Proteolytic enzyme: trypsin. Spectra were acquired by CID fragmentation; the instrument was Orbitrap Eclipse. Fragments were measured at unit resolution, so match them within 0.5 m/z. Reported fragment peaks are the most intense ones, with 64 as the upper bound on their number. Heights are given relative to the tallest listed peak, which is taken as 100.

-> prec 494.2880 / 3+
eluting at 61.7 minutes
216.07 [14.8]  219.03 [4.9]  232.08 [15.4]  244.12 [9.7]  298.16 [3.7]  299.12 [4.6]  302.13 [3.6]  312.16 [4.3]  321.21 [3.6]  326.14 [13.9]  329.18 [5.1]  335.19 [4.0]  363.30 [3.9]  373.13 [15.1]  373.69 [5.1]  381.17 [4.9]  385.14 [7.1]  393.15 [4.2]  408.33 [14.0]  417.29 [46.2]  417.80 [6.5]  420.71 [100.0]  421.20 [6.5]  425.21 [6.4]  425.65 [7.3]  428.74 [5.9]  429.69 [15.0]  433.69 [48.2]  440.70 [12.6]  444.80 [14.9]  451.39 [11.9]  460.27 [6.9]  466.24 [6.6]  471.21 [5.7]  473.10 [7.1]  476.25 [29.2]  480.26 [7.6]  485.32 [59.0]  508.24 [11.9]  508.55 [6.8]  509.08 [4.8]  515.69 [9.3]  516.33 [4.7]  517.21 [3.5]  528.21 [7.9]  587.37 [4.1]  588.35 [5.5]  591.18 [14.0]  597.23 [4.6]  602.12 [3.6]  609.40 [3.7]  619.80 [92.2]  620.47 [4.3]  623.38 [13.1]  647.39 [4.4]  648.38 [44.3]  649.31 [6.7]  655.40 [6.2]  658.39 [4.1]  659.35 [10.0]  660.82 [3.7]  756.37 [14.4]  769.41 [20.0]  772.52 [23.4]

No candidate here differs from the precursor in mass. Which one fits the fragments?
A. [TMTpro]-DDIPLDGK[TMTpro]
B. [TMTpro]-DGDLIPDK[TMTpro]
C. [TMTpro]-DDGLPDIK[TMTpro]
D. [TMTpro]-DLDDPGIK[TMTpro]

[TMTpro]-DDIPLDGK[TMTpro], choice A. Matched b and y ions by option: 7 for A, 3 for B, 3 for C and 4 for D.

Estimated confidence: probable
Competing matches: [TMTpro]-EDVPLDGK[TMTpro] (unlikely)
Fragment assignments (best match):
373.13: b4++
408.33: y5-H2O++
417.29: y5++
420.71: b5-H2O++
429.69: b5++
451.39: y1
508.24: y2
515.69: b7++
620.47: a3
623.38: y3
648.38: b3
649.31: b3 iso1